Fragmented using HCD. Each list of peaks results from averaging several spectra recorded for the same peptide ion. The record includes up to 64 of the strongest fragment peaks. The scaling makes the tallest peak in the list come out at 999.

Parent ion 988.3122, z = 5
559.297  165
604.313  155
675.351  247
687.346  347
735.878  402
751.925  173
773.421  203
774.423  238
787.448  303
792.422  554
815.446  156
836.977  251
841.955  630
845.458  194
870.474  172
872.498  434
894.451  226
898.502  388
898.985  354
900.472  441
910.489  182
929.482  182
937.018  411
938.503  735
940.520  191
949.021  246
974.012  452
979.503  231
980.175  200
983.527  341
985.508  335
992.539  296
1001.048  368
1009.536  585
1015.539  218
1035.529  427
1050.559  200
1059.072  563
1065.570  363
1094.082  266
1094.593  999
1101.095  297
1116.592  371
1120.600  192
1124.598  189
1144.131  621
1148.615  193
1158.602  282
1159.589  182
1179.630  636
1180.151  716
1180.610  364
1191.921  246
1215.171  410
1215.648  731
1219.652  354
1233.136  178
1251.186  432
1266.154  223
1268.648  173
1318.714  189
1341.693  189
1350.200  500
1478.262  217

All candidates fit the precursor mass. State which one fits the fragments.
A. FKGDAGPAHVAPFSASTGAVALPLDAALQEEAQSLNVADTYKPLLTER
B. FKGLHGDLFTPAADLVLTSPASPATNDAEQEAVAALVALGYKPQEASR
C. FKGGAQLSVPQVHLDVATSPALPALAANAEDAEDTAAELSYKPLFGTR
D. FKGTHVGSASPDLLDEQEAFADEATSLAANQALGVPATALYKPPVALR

B (FKGLHGDLFTPAADLVLTSPASPATNDAEQEAVAALVALGYKPQEASR). Matched b and y ions per candidate: 2 for A, 28 for B, 2 for C and 3 for D.

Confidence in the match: 99%
Fragment matches:
687.346: y6
815.446: y7
1035.529: y9
1148.615: y10
1219.652: y11
1318.714: y12
751.925: y14^2
787.448: y15^2
836.977: y16^2
872.498: y17^2
937.018: y18^2
1001.048: y19^2
1065.570: y20^2
1101.095: y21^2
1158.602: y22^2
1266.154: y24^2
1350.200: y26^2
900.472: y26^3
929.482: y27^3
985.508: y29^3
1015.539: b9
1116.592: b10
735.878: b14^2
792.422: b15^2
841.955: b16^2
898.502: b17^2
949.021: b18^2
992.539: b19^2
1341.693: y26-NH3^2
940.520: b18-NH3^2
983.527: b19-H2O^2